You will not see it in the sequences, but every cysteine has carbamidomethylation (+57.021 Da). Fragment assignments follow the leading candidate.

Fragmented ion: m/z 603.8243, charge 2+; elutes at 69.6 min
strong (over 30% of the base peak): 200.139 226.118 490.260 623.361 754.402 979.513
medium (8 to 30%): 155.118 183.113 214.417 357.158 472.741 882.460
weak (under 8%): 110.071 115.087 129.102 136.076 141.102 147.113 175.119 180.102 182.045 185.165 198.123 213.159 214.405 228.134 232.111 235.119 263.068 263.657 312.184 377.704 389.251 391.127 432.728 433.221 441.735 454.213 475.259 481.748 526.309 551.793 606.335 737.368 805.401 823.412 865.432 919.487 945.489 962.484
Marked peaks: y1 +R at 175.119; y3 +TL at 389.251; y4 +H at 526.309; y5 +P at 623.361; y5^2 at 312.184; y6 +M at 754.402; y6^2 at 377.704; y7 +Q at 882.460; y7^2 at 441.735; y8 +P at 979.513; y8^2 at 490.260; b2 +NI at 228.134; y5-17 at 606.335; y6-17 at 737.368; y7-17 at 865.432; y7-18^2 at 432.728; y7-17^2 at 433.221; y8-17 at 962.484; y8-17^2 at 481.748; a2 at 200.139; internal PQ-28 at 198.123; internal PQ at 226.118; internal PH at 235.119; internal PQM at 357.158; internal PQMP at 454.213; imm. H at 110.071
Proposed peptides:
1) NIPQMPHTLR, probability 0.99
Mods: none
Elemental formula: C52H87N17O14S
Calculated mass: 1205.6339 Da
Error: +0.1 ppm
Bonds covered: 7 of 9
Neutral mass: 1205.634 Da
Order not shown by the fragments: N1-I2, T8-L9

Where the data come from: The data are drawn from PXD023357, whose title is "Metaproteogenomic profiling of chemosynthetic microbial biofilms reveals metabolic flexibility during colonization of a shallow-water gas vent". The sample: organism: microbial mat metagenome (Epsilon- and Gammaproteobacteria); material: filamentous microbial biofilm; setting: shallow-water marine gas vent, about 3 m depth; extract: total protein, Laemmli buffer and urea, in-gel trypsin digest; method: label-free nanoLC-MS/MS, C18, Q Exactive HF, data-dependent acquisition. Proteolytic enzyme: trypsin.